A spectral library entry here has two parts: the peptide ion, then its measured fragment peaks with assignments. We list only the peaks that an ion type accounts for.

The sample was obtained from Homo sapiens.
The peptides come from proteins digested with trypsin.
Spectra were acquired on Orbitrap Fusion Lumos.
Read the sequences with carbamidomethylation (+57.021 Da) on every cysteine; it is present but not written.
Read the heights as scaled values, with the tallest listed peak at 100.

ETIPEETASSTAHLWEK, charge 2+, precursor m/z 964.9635
213.087	56	b2-H2O
227.102	66	int(PE)
356.145	59	int(PEE)
712.373	58	y5
793.376	100	y14++
971.493	54	y8
1058.510	59	y9
1129.564	65	y10
1230.601	80	y11
1359.649	63	y12
1585.750	100	y14
ID confidence: confident

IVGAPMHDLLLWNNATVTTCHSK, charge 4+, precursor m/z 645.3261
159.090	53	imm W
185.163	100	a2
213.157	25	b2
226.116	8	int(GAP)
371.202	8	y3
481.182	9	int(PMHD)
531.230	13	y4
594.267	8	int(PMHDL)
632.273	21	y5
707.345	12	int(PMHDLL)
733.320	53	y6
832.389	48	y7
933.432	78	y8
1004.468	24	y9
1047.548	24	b10
1118.505	16	y10
1232.559	14	y11
ID confidence: confident

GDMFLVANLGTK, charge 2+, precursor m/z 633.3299
120.080	42	imm F
129.102	22	y1-H2O
147.112	14	y1
230.149	5	y2-H2O
233.164	13	int(FL-CO)
248.161	7	y2
251.121	17	int(MF-CO)
261.160	10	int(FL)
279.116	13	int(MF)
286.085	6	b3-H2O
299.173	6	int(ANL)
304.096	31	b3
305.181	19	y3
392.200	8	int(MFL)
398.242	5	int(LVAN)
418.265	14	y4
423.169	14	a4
451.164	10	b4
532.308	17	y5
564.247	9	b5
603.346	68	y6
702.414	100	y7
815.497	84	y8
962.566	32	y9
ID confidence: confident

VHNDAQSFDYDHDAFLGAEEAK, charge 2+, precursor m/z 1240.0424
209.139	19	a2
218.149	23	y2
230.076	9	int(ND)
237.134	100	b2
252.109	12	int(HN)
301.114	10	int(NDA)
329.183	19	y3-H2O
347.193	24	y3
351.177	34	b3
367.137	16	int(HND)
438.174	10	int(HNDA)
466.205	46	b4
476.236	23	y4
537.245	42	b5
547.275	19	y5
604.297	76	y6
665.304	47	b6
717.381	42	y7
734.324	10	b7-H2O
752.336	15	b7
808.328	10	b14++
808.833	11	b14++ iso1
864.448	30	y8
881.392	9	b8-H2O
881.872	12	b15++
882.375	19	b8-NH3
899.409	12	b8
935.490	41	y9
938.404	9	b16++
1002.434	9	b18++
1014.434	36	b9
1050.516	26	y10
1121.992	23	y20++
1122.489	36	b20-H2O++
1131.482	15	b20++
1167.001	9	b21++
1177.495	14	b10
1187.578	54	y11
1190.519	22	y21++
1231.049	17	precursor-H2O++
1231.546	38	precursor-NH3++
1292.529	28	b11
1302.610	21	y12
1429.585	11	b12
1465.674	32	y13
1526.601	11	b13-H2O
1544.617	18	b13
1545.623	20	b13 iso1
1580.695	23	y14
1615.663	9	b14
1727.769	13	y15
1728.769	16	y15 iso1
1762.737	15	b15
1814.807	29	y16
1875.813	13	b16
1925.844	9	y17-NH3
ID confidence: confident

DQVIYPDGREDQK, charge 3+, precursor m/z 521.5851
136.075	33	imm Y
147.112	8	y1
185.164	28	int(VI-CO)
213.159	24	int(VI)
216.097	6	a2
226.081	8	b2-H2O
227.066	21	b2-NH3
244.092	100	b2
249.159	25	int(IY-CO)
257.160	10	y2-H2O
258.144	21	y2-NH3
275.171	20	y2
277.155	7	int(IY)
325.148	3	b3-H2O
326.134	5	b3-NH3
343.161	24	b3
366.684	12	y6++
376.221	3	int(VIY)
458.198	8	int(DGRE)
463.720	6	y8-H2O++
464.214	6	y8-NH3++
472.725	73	y8++
545.256	5	y9-H2O++
545.748	8	y9-NH3++
554.257	61	y9++
610.798	11	y10++
611.299	11	y10++ iso1
660.331	16	y11++
670.279	20	int(PDGRED)
732.362	17	y6
847.392	11	y7
926.434	6	y8-H2O
944.441	85	y8
1107.503	19	y9
ID confidence: confident

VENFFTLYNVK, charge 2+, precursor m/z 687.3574
120.080	78	imm F
129.102	19	y1-H2O
130.087	9	y1-NH3
136.075	40	imm Y
147.112	22	y1
201.123	99	a2
229.118	77	b2
234.123	42	int(NF-CO)
244.092	16	int(EN)
262.117	16	int(NF)
278.112	13	int(YN)
343.160	65	b3
343.200	15	y3-NH3
360.223	34	y3
523.284	60	y4
636.371	25	y5
737.417	81	y6
884.485	100	y7
1031.548	37	y8
1128.559	15	y9-NH3
1145.595	51	y9
ID confidence: confident